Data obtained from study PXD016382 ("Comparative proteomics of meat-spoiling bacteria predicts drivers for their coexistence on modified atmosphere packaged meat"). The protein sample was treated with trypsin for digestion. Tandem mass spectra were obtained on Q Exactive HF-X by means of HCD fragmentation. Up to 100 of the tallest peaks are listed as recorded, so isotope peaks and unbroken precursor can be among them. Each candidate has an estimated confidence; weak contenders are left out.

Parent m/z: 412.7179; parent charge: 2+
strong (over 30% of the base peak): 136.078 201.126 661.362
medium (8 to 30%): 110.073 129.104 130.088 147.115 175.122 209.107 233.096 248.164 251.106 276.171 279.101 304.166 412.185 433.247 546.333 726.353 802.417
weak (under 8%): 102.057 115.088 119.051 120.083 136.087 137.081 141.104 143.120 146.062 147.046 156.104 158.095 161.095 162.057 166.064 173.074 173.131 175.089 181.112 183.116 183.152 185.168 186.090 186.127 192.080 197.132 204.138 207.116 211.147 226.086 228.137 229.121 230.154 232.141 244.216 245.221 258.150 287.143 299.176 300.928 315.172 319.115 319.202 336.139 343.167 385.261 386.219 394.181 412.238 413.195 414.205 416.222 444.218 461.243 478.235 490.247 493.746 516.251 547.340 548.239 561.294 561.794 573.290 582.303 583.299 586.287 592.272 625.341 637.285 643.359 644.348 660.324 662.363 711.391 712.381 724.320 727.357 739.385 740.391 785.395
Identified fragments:
mz,ion
147.12,y1 +K
248.16,y2 +T
319.20,y3 +A
433.25,y4 +N
546.33,y5 +L
661.36,y6 +D
279.10,b2 +YD
129.10,y1-H2O
130.09,y1-NH3
230.15,y2-H2O
416.22,y4-NH3
251.11,a2
299.18,int LNA
343.17,int DLN
414.21,int DLNA
136.08,imm. Y
137.08,imm. Y 13C
547.34,y5 13C
662.36,y6 13C
Peptide call: YDLNATK
How sure: high, 99%
Share of listed intensity explained: 44%; Cleavages seen: 6 of 6; Organism: Brochothrix thermosphacta; Neutral mass: 823.421 Da; Stretches of unproven order: none